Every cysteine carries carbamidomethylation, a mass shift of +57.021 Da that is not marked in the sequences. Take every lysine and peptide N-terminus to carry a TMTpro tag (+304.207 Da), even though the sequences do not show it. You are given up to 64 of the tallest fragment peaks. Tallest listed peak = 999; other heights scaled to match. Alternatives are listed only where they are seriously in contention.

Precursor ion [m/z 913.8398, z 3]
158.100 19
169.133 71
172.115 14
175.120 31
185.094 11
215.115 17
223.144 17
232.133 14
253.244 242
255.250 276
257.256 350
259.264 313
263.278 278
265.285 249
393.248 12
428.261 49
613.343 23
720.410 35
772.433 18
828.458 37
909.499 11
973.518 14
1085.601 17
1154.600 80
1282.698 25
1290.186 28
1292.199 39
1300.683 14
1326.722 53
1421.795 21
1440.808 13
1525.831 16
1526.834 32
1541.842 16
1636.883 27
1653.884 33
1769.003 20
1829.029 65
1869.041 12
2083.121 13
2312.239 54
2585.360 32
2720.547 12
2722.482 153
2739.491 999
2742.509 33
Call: KACADATLSQITTNIDPVGR (prob. 90%)
Formula: C104[13C]14H201N29[15N]4O38S
Calculated monoisotopic mass: 2738.4882 Da
Mass error: +3.4 ppm
Matched intensity: 36%
Backbone bonds with an ion: 8 of 19
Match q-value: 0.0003
Source protein: Guanine nucleotide binding protein (G protein), beta 1 (Gnb1, G3I1X8)
Position in protein: 23-42
Neutral mass: 2738.498 Da
Ion assignments:
175.120  y1
215.115  y2-NH3
428.261  y4
613.343  b6²⁺
720.410  b8²⁺
1085.601  y10
1282.698  y12-H2O
1300.683  y12
1326.722  b7
1421.795  b8-H2O
1526.834  b9
1636.883  b10-H2O
1869.041  b12
2312.239  b16
2739.491  prec

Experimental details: Sampled organism(s): Cricetulus griseus. Sample details: run type: fraction series; strain: CHO-K1 GS; material: cells; extract: tryptic peptides, high pH reversed-phase fraction; fraction: fraction 3. The protease used was trypsin. The data come from timsTOF Pro.